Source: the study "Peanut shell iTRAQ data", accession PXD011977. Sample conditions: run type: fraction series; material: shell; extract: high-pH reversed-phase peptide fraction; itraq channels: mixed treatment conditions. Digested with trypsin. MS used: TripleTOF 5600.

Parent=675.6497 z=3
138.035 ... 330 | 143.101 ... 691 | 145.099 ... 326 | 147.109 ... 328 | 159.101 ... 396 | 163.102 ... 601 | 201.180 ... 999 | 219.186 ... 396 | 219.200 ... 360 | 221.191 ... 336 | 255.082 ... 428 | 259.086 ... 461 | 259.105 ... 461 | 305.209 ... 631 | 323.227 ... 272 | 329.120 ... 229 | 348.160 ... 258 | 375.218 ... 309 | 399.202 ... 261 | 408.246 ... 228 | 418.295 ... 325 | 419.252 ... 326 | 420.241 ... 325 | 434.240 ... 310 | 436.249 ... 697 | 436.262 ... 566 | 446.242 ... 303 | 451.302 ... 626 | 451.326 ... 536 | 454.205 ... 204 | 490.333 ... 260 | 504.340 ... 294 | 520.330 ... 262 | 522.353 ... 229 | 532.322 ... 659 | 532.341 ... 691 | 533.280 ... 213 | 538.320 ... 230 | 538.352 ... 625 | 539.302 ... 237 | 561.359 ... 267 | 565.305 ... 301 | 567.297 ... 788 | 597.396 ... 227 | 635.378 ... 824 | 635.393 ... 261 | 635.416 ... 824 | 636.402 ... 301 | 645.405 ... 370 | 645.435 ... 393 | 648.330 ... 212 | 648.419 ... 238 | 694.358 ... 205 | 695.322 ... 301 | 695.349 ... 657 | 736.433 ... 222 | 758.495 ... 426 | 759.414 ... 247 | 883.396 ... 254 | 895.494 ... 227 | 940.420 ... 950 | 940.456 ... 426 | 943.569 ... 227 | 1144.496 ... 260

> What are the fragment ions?
* 305.209 = cleaved tag
* 436.249 = b1
* 451.326 = y1
* 520.330 = y2-H2O
* 538.352 = y2
* 539.302 = a2
* 567.297 = b2
* 635.393 = y3
* 695.349 = b3
* 940.420 = b6

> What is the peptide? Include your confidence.
(itraq8)-MMQMGGFGMDPSK(itraq8)
Conf.: firm